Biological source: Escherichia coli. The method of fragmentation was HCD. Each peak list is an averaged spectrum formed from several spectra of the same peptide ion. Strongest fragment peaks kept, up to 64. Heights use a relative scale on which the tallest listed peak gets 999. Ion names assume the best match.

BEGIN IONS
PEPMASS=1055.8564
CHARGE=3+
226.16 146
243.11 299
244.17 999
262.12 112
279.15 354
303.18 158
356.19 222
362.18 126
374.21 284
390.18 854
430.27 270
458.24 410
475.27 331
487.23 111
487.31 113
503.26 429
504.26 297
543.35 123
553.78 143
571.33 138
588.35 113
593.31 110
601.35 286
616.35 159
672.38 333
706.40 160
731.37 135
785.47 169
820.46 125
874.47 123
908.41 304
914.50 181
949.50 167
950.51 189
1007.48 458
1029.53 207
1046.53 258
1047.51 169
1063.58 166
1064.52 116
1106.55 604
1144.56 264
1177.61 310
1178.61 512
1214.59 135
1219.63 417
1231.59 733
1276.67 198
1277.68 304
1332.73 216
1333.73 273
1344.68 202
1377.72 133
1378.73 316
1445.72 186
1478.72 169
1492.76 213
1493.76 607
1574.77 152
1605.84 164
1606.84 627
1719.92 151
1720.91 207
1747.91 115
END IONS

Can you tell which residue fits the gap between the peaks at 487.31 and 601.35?
The separation is 114.04, consistent with asparagine (N) at residue mass 114.04.

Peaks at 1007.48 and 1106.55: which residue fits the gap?
The observed gap, 99.07, agrees with the residue mass of valine (V), 99.07.

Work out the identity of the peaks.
{"303.18": "y2", "374.21": "y3", "487.31": "y4", "601.35": "y5", "672.38": "y6", "785.47": "y7", "914.50": "y8", "1029.53": "y9", "1144.56": "y10", "1231.59": "y11", "1344.68": "y12", "1445.72": "y13", "1574.77": "y14", "908.41": "b9", "1007.48": "b10", "1106.55": "b11", "553.78": "b11++", "1219.63": "b12", "1276.67": "b13", "1478.72": "b15", "1277.68": "b13 iso1"}

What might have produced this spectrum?
HEVGLDAGEVVIGSDIETLSDDELANLAQR
Estimated probability: 0.99

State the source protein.
Magnesium-transporting ATPase, P-type 1 (mgtA, P0ABB8), residues 581 to 610.

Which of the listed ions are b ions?
b9, b10, b11, b12, b13 and b15.

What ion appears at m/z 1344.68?
What appears at m/z 1344.68 is y12, namely the last 12 residues (LSDDELANLAQR), charge 1+.

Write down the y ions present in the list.
y2, y3, y4, y5, y6, y7, y8, y9, y10, y11, y12, y13 and y14.